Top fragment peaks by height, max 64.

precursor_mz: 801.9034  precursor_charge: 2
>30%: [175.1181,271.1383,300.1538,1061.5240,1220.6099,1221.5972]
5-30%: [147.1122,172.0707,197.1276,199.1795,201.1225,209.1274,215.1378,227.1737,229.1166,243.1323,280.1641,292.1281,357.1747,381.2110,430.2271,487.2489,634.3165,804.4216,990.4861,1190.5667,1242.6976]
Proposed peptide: ADLLEAN(+0.98)AGIFGPQ(+0.98)GK [fairly high, 95%]
Modifications: deamidation on N7 and deamidation on Q14; Molecular formula: C71H111N17O25; Mass error: -0.9 ppm; Share of listed intensity explained: 33%; Bonds covered: 9 of 15; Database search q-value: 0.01
What each peak is:
y1	147.1122
b3	300.1538
N(+0.98)AGI internal	357.1747
y4	430.2271
y5	487.2489
y6	634.3165
y8	804.4216
y10	990.4861
y11	1061.5240
y12	1190.5667

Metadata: The protein sample was treated with trypsin for digestion. Acquisition instrument: Q Exactive HF.